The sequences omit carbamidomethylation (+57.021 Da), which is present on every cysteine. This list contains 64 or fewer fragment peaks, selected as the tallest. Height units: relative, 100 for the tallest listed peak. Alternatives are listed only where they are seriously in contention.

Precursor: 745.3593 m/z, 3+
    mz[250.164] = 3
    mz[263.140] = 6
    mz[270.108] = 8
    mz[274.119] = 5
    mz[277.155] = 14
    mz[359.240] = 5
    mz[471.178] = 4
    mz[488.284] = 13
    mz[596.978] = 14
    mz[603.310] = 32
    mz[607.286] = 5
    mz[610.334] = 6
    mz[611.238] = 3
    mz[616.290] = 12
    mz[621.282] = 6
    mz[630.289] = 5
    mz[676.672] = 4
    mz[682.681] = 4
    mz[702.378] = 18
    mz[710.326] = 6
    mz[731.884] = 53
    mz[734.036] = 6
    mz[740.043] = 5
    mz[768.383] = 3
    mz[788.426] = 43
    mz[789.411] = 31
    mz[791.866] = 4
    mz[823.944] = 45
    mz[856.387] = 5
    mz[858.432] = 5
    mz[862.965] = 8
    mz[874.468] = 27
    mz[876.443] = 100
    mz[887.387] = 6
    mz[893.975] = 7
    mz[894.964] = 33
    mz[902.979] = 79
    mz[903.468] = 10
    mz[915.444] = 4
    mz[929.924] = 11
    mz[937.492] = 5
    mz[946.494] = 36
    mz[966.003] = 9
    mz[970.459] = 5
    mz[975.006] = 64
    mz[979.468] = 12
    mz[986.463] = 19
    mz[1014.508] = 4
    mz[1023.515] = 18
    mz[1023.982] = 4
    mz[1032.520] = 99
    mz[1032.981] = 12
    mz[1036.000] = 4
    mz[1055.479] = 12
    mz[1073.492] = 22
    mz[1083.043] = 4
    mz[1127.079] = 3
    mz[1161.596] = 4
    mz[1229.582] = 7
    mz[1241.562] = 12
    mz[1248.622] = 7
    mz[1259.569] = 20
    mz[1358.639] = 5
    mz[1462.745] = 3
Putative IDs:
1. YLESAGHEVSWVSSVDEALR (prob. 99%)
Modified residues: none
Chemical formula: C98H148N26O34
Error: -4.0 ppm
Intensity explained: 34%
Bond coverage: 13 of 19
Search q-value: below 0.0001
Taxon: Myxococcus xanthus
Order not fixed by the main ion series: E3-G6, H7-E8, A18-R20
Ions assigned: 359.240 y(3), 488.284 y(4), 603.310 y(5), 702.378 y(6), 789.411 y(7), 876.443 y(8), 1161.596 y(10), 1248.622 y(11), 979.468 y(18)++, 1036.000 y(19)++, 277.155 b(2), 621.282 b(6), 887.387 b(8), 986.463 b(9), 1073.492 b(10), 1259.569 b(11), 630.289 b(11)++, 1358.639 b(12), 858.432 y(8)-H2O, 970.459 y(18)-H2O++, 1055.479 b(10)-H2O, 1241.562 b(11)-H2O

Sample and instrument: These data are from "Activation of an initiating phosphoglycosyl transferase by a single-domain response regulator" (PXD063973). The sample was prepared from Myxococcus xanthus DK 1622. Enzyme: trypsin. Peptides were fragmented with HCD and the spectra were recorded on Orbitrap Exploris 480.